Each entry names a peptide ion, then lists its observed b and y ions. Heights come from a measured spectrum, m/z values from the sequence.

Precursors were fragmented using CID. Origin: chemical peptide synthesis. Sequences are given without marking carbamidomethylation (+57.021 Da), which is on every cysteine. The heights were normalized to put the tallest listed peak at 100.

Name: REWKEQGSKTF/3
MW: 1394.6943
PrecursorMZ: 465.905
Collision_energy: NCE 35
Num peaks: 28
166.086 21 y1+
198.118 1 y3++
267.134 14 y2+
270.145 1 y5++
286.151 9 b2+
300.666 3 b4++
334.174 3 y6++
365.188 13 b5++
395.229 3 y3+
429.217 5 b6++
457.728 3 b7++
472.230 11 b3+
482.261 3 y4+
501.244 1 b8++
539.282 17 y5+
555.783 14 y9++
565.291 100 b9++
600.325 25 b4+
615.815 19 b10++
620.304 2 y10++
667.341 3 y6+
729.368 4 b5+
796.384 2 y7+
857.426 1 b6+
914.448 1 b7+
924.479 1 y8+
1001.480 1 b8+
1110.558 1 y9+

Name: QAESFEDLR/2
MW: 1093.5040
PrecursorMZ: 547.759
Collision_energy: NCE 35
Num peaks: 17
175.119 8 y1+
200.103 6 b2+
288.203 48 y2+
329.146 8 b3+
340.174 1 y5++
383.690 5 y6++
403.230 42 y3+
416.178 5 b4+
448.211 12 y7++
483.730 4 y8++
532.273 100 y4+
679.341 45 y5+
692.289 1 b6+
766.373 41 y6+
807.316 18 b7+
895.416 16 y7+
966.453 4 y8+

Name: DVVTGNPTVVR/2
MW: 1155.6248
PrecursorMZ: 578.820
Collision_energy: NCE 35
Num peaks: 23
175.119 2 y1+
215.103 19 b2+
274.187 14 y2+
286.182 1 y5++
314.171 20 b3+
343.203 1 y6++
373.256 4 y3+
415.219 21 b4+
422.238 3 y8++
471.772 100 y9++
472.240 100 b5+
474.303 2 y4+
521.306 1 y10++
571.356 43 y5+
586.283 3 b6+
683.336 1 b7+
685.399 14 y6+
742.421 42 y7+
784.384 2 b8+
843.468 66 y8+
883.452 7 b9+
942.537 18 y9+
982.520 3 b10+

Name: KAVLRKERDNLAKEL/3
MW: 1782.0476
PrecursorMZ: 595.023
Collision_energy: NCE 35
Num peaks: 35
195.123 1 y3++
200.139 1 b2+
261.145 2 y2+
287.184 1 y5++
299.208 1 b3+
344.205 4 y6++
348.748 1 b6++
389.239 6 y3+
412.292 1 b4+
413.269 1 b7++
460.277 2 y4+
479.769 2 y8++
491.319 2 b8++
548.833 15 b9++
568.393 4 b5+
573.361 4 y5+
605.854 1 b10++
608.338 1 y10++
662.396 5 b11++
686.389 1 y11++
687.404 3 y6+
696.488 1 b6+
697.915 32 b12++
742.931 2 y12++
761.962 100 b13++
792.465 7 y13++
802.430 1 y7+
825.531 2 b7+
826.484 18 b14++
827.984 14 y14++
958.532 1 y8+
981.632 1 b8+
1087.574 1 y9+
1096.659 1 b9+
1215.669 1 y10+

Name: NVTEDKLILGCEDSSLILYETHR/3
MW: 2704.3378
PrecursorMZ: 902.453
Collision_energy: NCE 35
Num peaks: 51
312.178 4 y2+
315.166 3 b3+
344.169 1 b6++
353.169 2 y5++
409.711 8 y6++
413.226 17 y3+
444.209 5 b4+
457.253 2 b8++
466.253 7 y7++
522.795 3 y8++
542.268 28 y4+
542.306 28 b10++
559.236 11 b5+
566.311 7 y9++
622.321 7 b11++
667.341 11 y11++
687.331 18 b6+
705.331 83 y5+
744.356 8 b13++
800.415 38 b7+
811.878 22 y13++
818.416 100 y6+
831.388 29 b15++
840.388 78 y14++
913.499 29 b8+
931.500 69 y7+
944.472 16 b17++
953.472 24 y16++
1001.014 7 b18++
1010.014 13 y17++
1026.583 42 b9+
1044.584 16 y8+
1074.062 11 y18++
1082.546 8 b19++
1083.604 14 b10+
1131.575 25 y19++
1131.616 25 y9+
1197.591 11 b21++
1218.648 15 y10+
1243.635 7 b11+
1246.620 1 y21++
1333.675 10 y11+
1372.678 2 b12+
1462.717 4 y12+
1487.705 5 b13+
1574.737 3 b14+
1622.748 1 y13+
1661.769 1 b15+
1679.769 1 y14+
1774.853 2 b16+
1792.853 1 y15+

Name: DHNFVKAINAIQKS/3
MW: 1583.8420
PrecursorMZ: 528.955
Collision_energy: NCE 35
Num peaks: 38
184.072 1 b3++
234.145 9 y2+
238.147 1 y4++
253.093 32 b2+
307.140 1 b5++
330.687 1 y6++
362.203 5 y3+
367.136 7 b3+
371.188 2 b6++
387.229 1 y7++
406.706 8 b7++
463.248 17 b8++
475.287 12 y4+
486.795 9 y9++
514.204 12 b4+
520.270 18 b9++
536.330 4 y10++
546.325 13 y5+
555.788 20 b10++
609.864 29 y11++
612.330 26 b11++
613.273 31 b5+
660.367 27 y6+
666.885 100 y12++
676.359 54 b12++
735.415 1 y13++
740.407 19 b13++
741.368 13 b6+
773.452 8 y7+
812.405 4 b7+
844.489 9 y8+
925.489 4 b8+
972.584 4 y9+
1039.532 1 b9+
1071.652 1 y10+
1110.569 2 b10+
1223.653 2 b11+
1351.712 1 b12+

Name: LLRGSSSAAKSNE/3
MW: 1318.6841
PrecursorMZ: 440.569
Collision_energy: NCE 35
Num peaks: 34
148.060 7 y1+
192.142 1 b3++
220.653 1 b4++
227.175 3 b2+
239.119 1 y4++
262.103 1 y2+
264.169 1 b5++
274.637 4 y5++
307.685 3 b6++
310.156 23 y6++
349.135 4 y3+
351.201 19 b7++
353.672 21 y7++
383.277 5 b3+
386.719 37 b8++
397.188 4 y8++
469.215 3 y10++
477.230 24 y4+
486.285 3 b10++
527.330 7 b5+
529.801 8 b11++
547.265 23 y11++
548.267 100 y5+
586.823 87 b12++
603.807 11 y12++
614.362 21 b6+
619.305 40 y6+
701.394 23 b7+
706.337 7 y7+
772.431 9 b8+
793.369 1 y8+
843.468 3 b9+
937.422 1 y10+
971.563 1 b10+

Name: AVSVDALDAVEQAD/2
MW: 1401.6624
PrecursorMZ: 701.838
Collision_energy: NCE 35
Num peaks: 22
205.082 3 y2+
258.145 4 b3+
333.140 6 y3+
357.213 13 b4+
462.183 59 y4+
472.240 11 b5+
543.277 22 b6+
561.251 30 y5+
632.289 21 y6+
656.361 53 b7+
747.316 73 y7+
771.388 19 b8+
842.425 26 b9+
860.400 14 y8+
931.437 5 y9+
941.494 100 b10+
1046.464 8 y10+
1070.536 20 b11+
1145.532 3 y11+
1198.595 16 b12+
1232.564 2 y12+
1269.632 1 b13+

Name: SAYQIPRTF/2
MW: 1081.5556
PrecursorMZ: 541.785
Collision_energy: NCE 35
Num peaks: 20
159.076 1 b2+
166.086 1 y1+
267.134 3 y2+
317.190 1 y5++
322.140 8 b3+
381.219 1 y6++
408.722 1 b7++
423.235 3 y3+
450.198 16 b4+
459.246 9 b8++
462.751 48 y7++
498.269 1 y8++
520.288 100 y4+
563.282 36 b5+
633.372 25 y5+
660.335 2 b6+
761.430 16 y6+
816.436 3 b7+
917.484 2 b8+
924.494 4 y7+

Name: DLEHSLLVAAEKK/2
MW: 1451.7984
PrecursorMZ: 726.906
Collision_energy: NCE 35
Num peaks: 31
229.118 3 b2+
275.208 18 y2+
323.200 1 y6++
348.172 1 b6++
358.161 5 b3+
404.250 6 y3+
436.284 1 y8++
454.248 1 b8++
475.287 16 y4+
489.766 2 b9++
495.220 27 b4+
525.285 3 b10++
546.325 41 y5+
548.330 86 y10++
582.252 24 b5+
612.851 47 y11++
645.393 39 y6+
653.854 12 b12++
669.393 67 y12++
695.336 29 b6+
758.477 44 y7+
808.420 40 b7+
871.561 44 y8+
907.488 52 b8+
958.593 100 y9+
978.525 31 b9+
1049.563 23 b10+
1095.652 32 y10+
1178.605 52 b11+
1224.695 8 y11+
1306.700 16 b12+

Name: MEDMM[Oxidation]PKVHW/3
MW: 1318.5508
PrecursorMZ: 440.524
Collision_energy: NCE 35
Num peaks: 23
205.097 7 y1+
221.116 1 y3++
261.090 14 b2+
285.163 1 y4++
333.690 1 y5++
342.156 2 y2+
376.117 5 b3+
407.207 4 y6++
440.174 1 b7++
441.224 1 y3+
472.728 18 y7++
489.708 1 b8++
507.158 3 b4+
530.241 83 y8++
558.238 18 b9++
569.319 1 y4+
594.762 100 y9++
654.193 1 b5+
666.372 5 y5+
751.246 1 b6+
813.408 1 y6+
944.448 1 y7+
978.409 1 b8+

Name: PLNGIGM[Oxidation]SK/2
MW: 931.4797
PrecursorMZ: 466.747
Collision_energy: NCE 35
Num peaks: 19
147.113 1 y1+
211.144 25 b2+
234.145 2 y2+
276.147 1 y5++
304.657 1 y6++
325.187 15 b3+
361.679 1 y7++
381.180 3 y3+
382.208 9 b4+
418.221 1 y8++
438.202 22 y4+
495.293 7 b5+
551.286 9 y5+
552.314 2 b6+
608.307 25 y6+
699.349 1 b7+
722.350 100 y7+
786.381 1 b8+
835.434 11 y8+

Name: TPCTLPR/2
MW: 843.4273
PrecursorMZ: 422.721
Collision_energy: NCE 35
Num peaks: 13
175.119 2 y1+
199.108 10 b2+
272.172 20 y2+
323.671 67 y5++
359.138 10 b3+
372.197 100 y6++
385.256 18 y3+
460.186 4 b4+
486.303 28 y4+
573.270 5 b5+
646.334 50 y5+
670.323 1 b6+
743.387 3 y6+